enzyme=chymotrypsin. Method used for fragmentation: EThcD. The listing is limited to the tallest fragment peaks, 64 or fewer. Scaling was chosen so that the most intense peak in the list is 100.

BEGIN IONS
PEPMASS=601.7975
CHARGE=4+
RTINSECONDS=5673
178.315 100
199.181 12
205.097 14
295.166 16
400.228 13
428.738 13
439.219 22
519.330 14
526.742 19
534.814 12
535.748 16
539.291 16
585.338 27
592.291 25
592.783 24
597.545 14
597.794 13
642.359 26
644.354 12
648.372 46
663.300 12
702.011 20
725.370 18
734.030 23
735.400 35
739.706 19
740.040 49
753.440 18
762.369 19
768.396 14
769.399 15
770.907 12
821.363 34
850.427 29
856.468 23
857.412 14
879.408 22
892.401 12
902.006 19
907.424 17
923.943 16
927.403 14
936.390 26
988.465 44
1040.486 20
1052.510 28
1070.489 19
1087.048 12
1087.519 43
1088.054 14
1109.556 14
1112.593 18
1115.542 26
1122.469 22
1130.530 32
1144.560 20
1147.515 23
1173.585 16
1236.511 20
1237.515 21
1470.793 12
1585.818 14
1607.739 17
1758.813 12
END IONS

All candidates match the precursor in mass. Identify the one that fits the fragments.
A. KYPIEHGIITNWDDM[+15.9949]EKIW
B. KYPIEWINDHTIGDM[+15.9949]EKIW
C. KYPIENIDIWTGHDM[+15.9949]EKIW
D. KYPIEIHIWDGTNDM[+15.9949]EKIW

KYPIEHGIITNWDDM[+15.9949]EKIW, choice A. Ion matches (b, y, c and z): 20 for A, 13 for B, 13 for C and 15 for D.

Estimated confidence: high
Explained peaks: 205.097 (y1); 519.330 (c4); 534.814 (c9 2+); 585.338 (c10 2+); 597.545 (precursor-NH3 4+); 597.794 (precursor-NH3 4+ isotope); 642.359 (c11 2+); 648.372 (c5); 702.011 (c17 3+); 734.030 (b18 3+); 735.400 (c12 2+); 739.706 (c18 3+); 740.040 (c18 3+ isotope); 821.363 (z6); 850.427 (c14 2+); 879.408 (z14 2+); 923.943 (c15 2+); 936.390 (z7); 988.465 (c16 2+); 1052.510 (c17 2+); 1122.469 (z8); 1130.530 (z18 2+); 1236.511 (z9); 1237.515 (z9+H); 1758.813 (z14+H)